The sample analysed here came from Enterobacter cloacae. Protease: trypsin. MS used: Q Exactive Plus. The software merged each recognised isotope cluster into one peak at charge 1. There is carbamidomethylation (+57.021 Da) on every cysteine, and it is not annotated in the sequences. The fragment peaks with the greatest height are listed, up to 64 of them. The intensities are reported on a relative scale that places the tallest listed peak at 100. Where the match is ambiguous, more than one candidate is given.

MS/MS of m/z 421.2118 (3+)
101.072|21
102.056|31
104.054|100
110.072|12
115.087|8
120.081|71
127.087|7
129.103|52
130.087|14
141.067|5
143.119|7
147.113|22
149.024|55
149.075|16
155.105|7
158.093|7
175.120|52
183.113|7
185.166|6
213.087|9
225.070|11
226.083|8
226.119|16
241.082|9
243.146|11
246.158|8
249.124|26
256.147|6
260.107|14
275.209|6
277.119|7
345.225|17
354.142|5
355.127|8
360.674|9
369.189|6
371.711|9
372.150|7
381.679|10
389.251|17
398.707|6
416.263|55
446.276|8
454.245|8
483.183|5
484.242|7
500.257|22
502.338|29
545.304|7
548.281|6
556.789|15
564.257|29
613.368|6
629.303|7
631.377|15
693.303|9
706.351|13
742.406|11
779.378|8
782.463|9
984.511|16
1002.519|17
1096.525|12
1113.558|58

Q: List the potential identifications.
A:
1. MQENQEINKK [firm]

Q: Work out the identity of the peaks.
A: 101.072 -> Imm-Q | 102.056 -> Imm-E | 104.054 -> Imm-M | 129.103 -> y1-H2O | 130.087 -> y1-NH3 | 147.113 -> y1 | 260.107 -> b2 | 275.209 -> y2 | 354.142 -> internal QEN-H2O | 371.711 -> y6-NH3++ | 372.150 -> internal QEN | 389.251 -> y3 | 502.338 -> y4 | 556.789 -> y9-H2O++ | 613.368 -> y5-H2O | 631.377 -> y5 | 742.406 -> y6-NH3 | 984.511 -> y8-H2O | 1002.519 -> y8 | 1113.558 -> y9-NH3

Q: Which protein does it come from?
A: tRNA-cytidine(32) 2-sulfurtransferase (ttcA, A0A7H8UH32), residues 1 to 10.

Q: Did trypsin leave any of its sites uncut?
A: Uncut after K9; total 1.

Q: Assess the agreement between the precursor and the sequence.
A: By calculation the m/z is 421.2117, which means an error of +0.3 ppm.

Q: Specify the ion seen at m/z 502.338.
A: You are looking at y4 at m/z 502.338, which corresponds to the last 4 residues (INKK), charge 1+.